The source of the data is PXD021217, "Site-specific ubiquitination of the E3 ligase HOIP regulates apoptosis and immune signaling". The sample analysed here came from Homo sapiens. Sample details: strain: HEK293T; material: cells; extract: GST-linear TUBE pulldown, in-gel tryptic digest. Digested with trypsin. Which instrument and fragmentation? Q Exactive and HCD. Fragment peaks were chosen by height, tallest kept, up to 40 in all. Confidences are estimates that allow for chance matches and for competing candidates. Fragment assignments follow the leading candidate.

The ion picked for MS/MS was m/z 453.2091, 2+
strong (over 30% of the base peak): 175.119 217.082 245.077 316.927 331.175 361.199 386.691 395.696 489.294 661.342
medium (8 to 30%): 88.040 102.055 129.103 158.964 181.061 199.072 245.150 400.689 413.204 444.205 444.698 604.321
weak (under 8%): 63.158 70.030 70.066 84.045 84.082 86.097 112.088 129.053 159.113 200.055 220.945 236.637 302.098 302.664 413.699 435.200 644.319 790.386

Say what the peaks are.
175.12,y1 +R
361.20,y2 +W
489.29,y3 +K
604.32,y4 +D
302.66,y4²⁺
661.34,y5 +G
331.18,y5²⁺
790.39,y6 +E
395.70,y6²⁺
245.08,b2 +DE
302.10,b3 +G
644.32,y5-NH3
386.69,y6-H2O²⁺
88.04,a1
217.08,a2
444.21,parent-H2O²⁺
444.70,parent-NH3²⁺
84.05,E-H2O immonium
84.08,K-NH3 immonium
102.06,E immonium
112.09,R-NH3 immonium

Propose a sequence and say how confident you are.
DEGDKWR, almost certain

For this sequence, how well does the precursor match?
That is an error of -0.3 ppm, since the calculated m/z is 453.2092.

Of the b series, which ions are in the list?
b2 and b3.

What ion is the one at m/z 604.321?
Assignment for m/z 604.321: y4, i.e. the last 4 residues (DKWR), charge 1+.